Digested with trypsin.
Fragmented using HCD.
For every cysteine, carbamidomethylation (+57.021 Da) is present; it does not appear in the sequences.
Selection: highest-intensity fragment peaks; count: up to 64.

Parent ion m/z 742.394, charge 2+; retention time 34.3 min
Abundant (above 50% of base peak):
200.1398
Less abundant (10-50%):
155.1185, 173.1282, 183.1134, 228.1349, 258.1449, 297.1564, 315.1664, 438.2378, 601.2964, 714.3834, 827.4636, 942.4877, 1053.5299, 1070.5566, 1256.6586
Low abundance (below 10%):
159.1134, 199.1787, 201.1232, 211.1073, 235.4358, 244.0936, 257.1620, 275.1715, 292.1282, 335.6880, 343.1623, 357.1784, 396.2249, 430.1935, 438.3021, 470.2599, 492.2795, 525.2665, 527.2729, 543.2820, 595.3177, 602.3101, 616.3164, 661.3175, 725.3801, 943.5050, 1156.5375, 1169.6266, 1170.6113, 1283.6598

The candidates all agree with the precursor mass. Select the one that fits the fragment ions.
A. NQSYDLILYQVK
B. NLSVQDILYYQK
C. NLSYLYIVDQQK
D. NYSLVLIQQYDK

The answer is NLSVQDILYYQK, option B. b and y ions with a match: 0 for A, 11 for B, 5 for C and 0 for D.

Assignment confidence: secure, 99%
Annotated peaks: a2 at 200.1398; b2 at 228.1349; b3-H2O at 297.1564; y10 at 1256.6586; y4 at 601.2964; y3 at 438.2378; int(LS-CO) at 173.1282; y5 at 714.3834; int(LS-H2O) at 183.1134; y8 at 1070.5566; y7 at 942.4877; y8-NH3 at 1053.5299; y2-NH3 at 258.1449; b3 at 315.1664; y6 at 827.4636; int(LS) at 201.1232; int(SVQD) at 430.1935; y2 at 275.1715; y9 at 1169.6266; int(VQD) at 343.1623; int(QD) at 244.0936; b2-NH3 at 211.1073; b4-H2O at 396.2249; int(QDI) at 357.1784; y2-H2O at 257.1620; y8-NH3²⁺ at 527.2729; int(YQ) at 292.1282; int(QDIL) at 470.2599; b5-NH3 at 525.2665